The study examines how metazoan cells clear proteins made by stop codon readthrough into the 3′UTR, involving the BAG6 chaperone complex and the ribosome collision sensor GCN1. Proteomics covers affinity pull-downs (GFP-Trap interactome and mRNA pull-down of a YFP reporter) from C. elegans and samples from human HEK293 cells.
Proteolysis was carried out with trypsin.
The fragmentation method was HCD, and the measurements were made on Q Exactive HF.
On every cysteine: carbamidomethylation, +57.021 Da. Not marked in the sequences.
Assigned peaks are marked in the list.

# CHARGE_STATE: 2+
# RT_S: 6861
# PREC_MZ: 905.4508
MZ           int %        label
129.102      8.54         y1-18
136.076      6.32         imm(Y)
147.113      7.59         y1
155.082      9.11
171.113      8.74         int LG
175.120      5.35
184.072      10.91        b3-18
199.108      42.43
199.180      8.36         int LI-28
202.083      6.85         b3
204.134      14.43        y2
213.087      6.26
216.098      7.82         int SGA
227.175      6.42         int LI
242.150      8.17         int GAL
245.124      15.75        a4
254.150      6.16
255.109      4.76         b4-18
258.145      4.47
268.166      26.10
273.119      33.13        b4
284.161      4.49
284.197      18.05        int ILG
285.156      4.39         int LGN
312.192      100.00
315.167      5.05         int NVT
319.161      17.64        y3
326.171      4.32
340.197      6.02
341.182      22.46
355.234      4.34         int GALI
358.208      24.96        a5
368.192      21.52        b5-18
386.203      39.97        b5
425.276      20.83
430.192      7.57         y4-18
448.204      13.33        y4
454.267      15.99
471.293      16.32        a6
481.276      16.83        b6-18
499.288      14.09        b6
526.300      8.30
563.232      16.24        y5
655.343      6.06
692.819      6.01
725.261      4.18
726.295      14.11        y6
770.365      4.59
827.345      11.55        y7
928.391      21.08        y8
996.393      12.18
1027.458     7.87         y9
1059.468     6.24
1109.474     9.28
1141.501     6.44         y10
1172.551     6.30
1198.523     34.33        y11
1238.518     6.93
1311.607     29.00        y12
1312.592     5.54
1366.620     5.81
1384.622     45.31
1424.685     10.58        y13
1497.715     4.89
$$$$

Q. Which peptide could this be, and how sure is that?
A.
1. GSGALILGNVTTYDEN(+0.98)GK 99%

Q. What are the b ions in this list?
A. b3, b4, b5 and b6.

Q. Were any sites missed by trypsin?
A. None present.

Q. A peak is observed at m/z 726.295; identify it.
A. What appears at m/z 726.295 is y6, namely the last 6 residues (YDENGK), charge 1+.

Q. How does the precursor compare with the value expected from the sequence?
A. The m/z calculates to 905.4469, so the error is +4.3 ppm.